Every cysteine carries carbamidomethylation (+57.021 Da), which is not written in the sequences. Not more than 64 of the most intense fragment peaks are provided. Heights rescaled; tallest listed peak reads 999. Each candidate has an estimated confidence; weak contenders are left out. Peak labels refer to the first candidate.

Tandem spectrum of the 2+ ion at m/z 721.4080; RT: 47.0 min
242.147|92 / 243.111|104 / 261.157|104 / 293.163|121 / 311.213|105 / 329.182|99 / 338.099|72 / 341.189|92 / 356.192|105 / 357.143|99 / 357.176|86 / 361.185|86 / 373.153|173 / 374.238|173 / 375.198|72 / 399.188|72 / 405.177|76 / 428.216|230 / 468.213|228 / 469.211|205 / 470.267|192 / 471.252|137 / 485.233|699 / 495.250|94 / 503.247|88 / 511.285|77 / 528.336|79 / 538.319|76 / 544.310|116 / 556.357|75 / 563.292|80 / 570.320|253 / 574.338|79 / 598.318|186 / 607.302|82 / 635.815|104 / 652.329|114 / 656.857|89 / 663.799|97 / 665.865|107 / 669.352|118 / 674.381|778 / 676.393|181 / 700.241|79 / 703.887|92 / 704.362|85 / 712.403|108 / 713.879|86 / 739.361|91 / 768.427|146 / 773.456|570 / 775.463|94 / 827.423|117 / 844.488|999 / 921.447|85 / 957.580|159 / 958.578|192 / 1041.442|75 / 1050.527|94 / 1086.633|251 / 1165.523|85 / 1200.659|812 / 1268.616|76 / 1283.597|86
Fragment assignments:
261.157 → y2
374.238 → y3
674.381 → y6
773.456 → y7
844.488 → y8
957.580 → y9
1086.633 → y10
1200.659 → y11
242.147 → b2
356.192 → b3
485.233 → b4
598.318 → b5
669.352 → b6
768.427 → b7
329.182 → y6-NH3^2+
468.213 → b4-NH3
652.329 → b6-NH3
570.320 → a5
712.403 → parent-H2O^2+
357.176 → int NEI
428.216 → int NEIA
958.578 → y9 isotope
Proposed peptide: LQNEIAVTQAINK (confident)
Modifications: none | Intensity explained: 61% | Backbone bonds with an ion: 8 of 12 | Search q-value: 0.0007 | Neutral mass: 1440.801 Da

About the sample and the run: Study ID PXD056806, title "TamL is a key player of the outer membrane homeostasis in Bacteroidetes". Derived from Flavobacterium johnsoniae. Sample details: medium: CYE medium. The peptides come from proteins digested with trypsin. The mass spectrometer used for acquisition was timsTOF Pro.